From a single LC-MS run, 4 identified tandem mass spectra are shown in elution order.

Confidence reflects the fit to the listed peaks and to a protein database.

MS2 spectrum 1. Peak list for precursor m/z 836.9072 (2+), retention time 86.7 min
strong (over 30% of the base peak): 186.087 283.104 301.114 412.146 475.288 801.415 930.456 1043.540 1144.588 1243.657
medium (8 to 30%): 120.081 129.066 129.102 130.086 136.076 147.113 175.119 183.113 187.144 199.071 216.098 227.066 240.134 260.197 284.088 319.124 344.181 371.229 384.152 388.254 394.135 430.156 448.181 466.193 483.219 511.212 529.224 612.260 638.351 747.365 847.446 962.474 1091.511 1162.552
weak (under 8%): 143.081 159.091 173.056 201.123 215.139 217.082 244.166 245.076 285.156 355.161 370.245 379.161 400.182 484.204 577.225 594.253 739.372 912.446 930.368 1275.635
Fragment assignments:
* 129.102 = y1-H2O
* 130.086 = y1-NH3
* 136.076 = Imm-Y
* 147.113 = y1
* 173.056 = int N(deam)G
* 183.113 = int VT-H2O
* 186.087 = int GQ
* 187.144 = int TI-CO
* 201.123 = int VT
* 215.139 = int TI
* 216.098 = int SQ
* 217.082 = a2
* 227.066 = b2-H2O
* 245.076 = b2
* 260.197 = y2
* 284.088 = b3-H2O
* 285.156 = int GQV
* 301.114 = int N(deam)GQ
* 344.181 = int TIE
* 370.245 = y3-H2O
* 371.229 = y3-NH3
* 379.161 = int YSQ
* 388.254 = y3
* 400.182 = int N(deam)GQV
* 412.146 = b4-H2O
* 430.156 = b4
* 475.288 = y4
* 511.212 = b5-H2O
* 529.224 = b5
* 612.260 = b6-H2O
* 638.351 = y5
* 801.415 = y6
* 912.446 = y7-H2O
* 930.456 = y7
* 1043.540 = y8
* 1144.588 = y9
* 1243.657 = y10
Best hit: EN(deam)GQVTIEYYSQLK (prob. 85%) or ENGQ(deam)VTIEYYSQLK (prob. 10%)
Chemical formula: C74H113N17O27; Share of listed intensity explained: 72%; Precursor neutral mass: 1671.800 Da

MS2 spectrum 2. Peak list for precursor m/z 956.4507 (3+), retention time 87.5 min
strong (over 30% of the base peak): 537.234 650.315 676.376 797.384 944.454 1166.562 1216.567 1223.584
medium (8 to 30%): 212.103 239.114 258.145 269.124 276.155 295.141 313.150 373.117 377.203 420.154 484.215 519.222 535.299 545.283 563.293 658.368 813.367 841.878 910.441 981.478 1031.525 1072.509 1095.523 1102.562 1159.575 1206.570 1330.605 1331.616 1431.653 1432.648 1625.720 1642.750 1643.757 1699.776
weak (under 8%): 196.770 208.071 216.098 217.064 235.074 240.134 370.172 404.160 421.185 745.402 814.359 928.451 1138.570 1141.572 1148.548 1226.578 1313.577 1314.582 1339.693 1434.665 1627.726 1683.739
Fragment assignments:
* 212.103 = int PN
* 216.098 = int NT
* 217.064 = int SM(ox)-H2O
* 235.074 = int SM(ox)
* 239.114 = b2
* 258.145 = y2-H2O
* 269.124 = y4^2
* 276.155 = y2
* 295.141 = int PNT-H2O
* 313.150 = int PNT
* 370.172 = int GPNT
* 377.203 = y3
* 404.160 = int M(ox)ANA
* 420.154 = int SM(ox)AN
* 484.215 = int PNTNG
* 519.222 = y4-H2O
* 535.299 = a6
* 537.234 = y4
* 545.283 = b6-H2O
* 563.293 = b6
* 650.315 = y5
* 658.368 = b7-H2O
* 676.376 = b7
* 745.402 = b8-H2O
* 797.384 = y6
* 813.367 = y14-NH3^2
* 841.878 = y15-NH3^2
* 910.441 = b9
* 944.454 = y7
* 981.478 = b10
* 1031.525 = b11-CH4SO
* 1072.509 = y8
* 1095.523 = b11
* 1102.562 = b12-CH4SO
* 1138.570 = a12
* 1148.548 = b12-H2O
* 1166.562 = b12
* 1216.567 = y10
* 1223.584 = b13
* 1313.577 = y11-NH3
* 1314.582 = y11-NH3 13C
* 1330.605 = y11
* 1331.616 = y11 13C
* 1431.653 = y12
* 1432.648 = y12 13C
* 1434.665 = b15
* 1625.720 = y14-NH3
* 1642.750 = y14
* 1643.757 = y14 13C
* 1699.776 = y15
Best hit: HTGPGILSM(ox)ANAGPNTNGSQFFIC(cam)TEK picked at isotope +2 (prob. 99%)
Chemical formula: C122H189N35O41S2; Share of listed intensity explained: 88%; Protein's organism: Dicentrarchus labrax; Precursor neutral mass: 2866.330 Da (M+2 peak)

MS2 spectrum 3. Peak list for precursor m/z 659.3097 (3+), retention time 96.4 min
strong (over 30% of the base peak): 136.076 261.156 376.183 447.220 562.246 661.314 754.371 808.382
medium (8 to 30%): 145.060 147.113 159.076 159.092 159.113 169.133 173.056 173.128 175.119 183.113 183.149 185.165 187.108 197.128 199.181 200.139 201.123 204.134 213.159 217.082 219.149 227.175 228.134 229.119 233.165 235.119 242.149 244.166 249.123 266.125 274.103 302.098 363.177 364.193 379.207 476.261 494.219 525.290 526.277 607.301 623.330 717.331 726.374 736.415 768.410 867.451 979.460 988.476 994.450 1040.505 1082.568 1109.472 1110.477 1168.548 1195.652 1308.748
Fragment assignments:
* 145.060 = int N(deam)G-CO
* 147.113 = y1
* 173.056 = int N(deam)G
* 187.108 = y2-NH3
* 201.123 = int IN(deam)-CO
* 204.134 = y2
* 229.119 = int IN(deam)
* 235.119 = int PH
* 242.149 = int QL
* 261.156 = y3
* 266.125 = int HQ
* 302.098 = int N(deam)GE
* 363.177 = int PHQ
* 376.183 = y4
* 379.207 = int HQL
* 447.220 = y5
* 476.261 = int PHQL
* 494.219 = b4
* 526.277 = int HQLF
* 562.246 = y6
* 607.301 = b5
* 623.330 = int PHQLF
* 661.314 = y7
* 726.374 = a6
* 736.415 = int PHQLFI
* 754.371 = b6
* 808.382 = y8
* 867.451 = b7
* 994.450 = y10
* 1109.472 = y11
* 1110.477 = y11 13C
* 1168.548 = b10
Best hit: MPHQLFIN(deam)GEFVDADGGK (prob. 99%)
Chemical formula: C88H130N22O28S; Share of listed intensity explained: 62%; Protein's organism: Dicentrarchus labrax; Precursor neutral mass: 1974.907 Da

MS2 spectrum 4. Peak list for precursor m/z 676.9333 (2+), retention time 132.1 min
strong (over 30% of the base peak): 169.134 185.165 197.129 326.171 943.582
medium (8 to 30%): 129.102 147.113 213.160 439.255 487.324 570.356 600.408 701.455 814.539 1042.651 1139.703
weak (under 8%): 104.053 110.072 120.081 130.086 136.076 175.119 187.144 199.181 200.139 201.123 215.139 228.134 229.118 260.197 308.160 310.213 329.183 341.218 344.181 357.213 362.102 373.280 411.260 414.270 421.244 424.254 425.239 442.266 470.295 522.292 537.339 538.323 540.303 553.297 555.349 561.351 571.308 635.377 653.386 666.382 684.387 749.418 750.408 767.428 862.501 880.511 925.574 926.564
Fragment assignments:
* 129.102 = y1-H2O
* 130.086 = y1-NH3
* 147.113 = y1
* 169.134 = int VP-CO
* 185.165 = a2
* 187.144 = int IT-CO
* 197.129 = int VP
* 200.139 = int IN-CO
* 201.123 = int VE-CO
* 213.160 = b2
* 215.139 = int IT
* 228.134 = int IN
* 229.118 = int VE
* 260.197 = y2
* 308.160 = int PVE-H2O
* 310.213 = b3
* 326.171 = int PVE
* 329.183 = int TIN
* 341.218 = int INL
* 344.181 = int EIT
* 373.280 = y3
* 425.239 = int VPVE
* 439.255 = int PVEI
* 442.266 = int ITIN
* 470.295 = y4-NH3
* 487.324 = y4
* 538.323 = b5
* 540.303 = int PVEIT
* 561.351 = y10-H2O^2
* 570.356 = y10^2
* 600.408 = y5
* 653.386 = int PVEITI
* 701.455 = y6
* 814.539 = y7
* 925.574 = y8-H2O
* 926.564 = y8-NH3
* 943.582 = y8
* 1042.651 = y9
* 1139.703 = y10
Best hit: IVPVEITINLLK picked at isotope +1 (prob. 99%)
Chemical formula: C64H114N14O17; Share of listed intensity explained: 87%; Precursor neutral mass: 1351.852 Da (M+1 peak)

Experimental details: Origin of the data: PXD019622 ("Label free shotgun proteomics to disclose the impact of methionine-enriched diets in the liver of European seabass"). Material from Dicentrarchus labrax was analysed. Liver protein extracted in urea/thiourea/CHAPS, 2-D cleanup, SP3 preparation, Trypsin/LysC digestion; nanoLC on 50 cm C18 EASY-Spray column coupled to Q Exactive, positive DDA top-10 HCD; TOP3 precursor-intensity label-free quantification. Sample details: material: liver; time: 85 days of feeding. Proteolysis: trypsin. What were the spectra measured on? Q Exactive.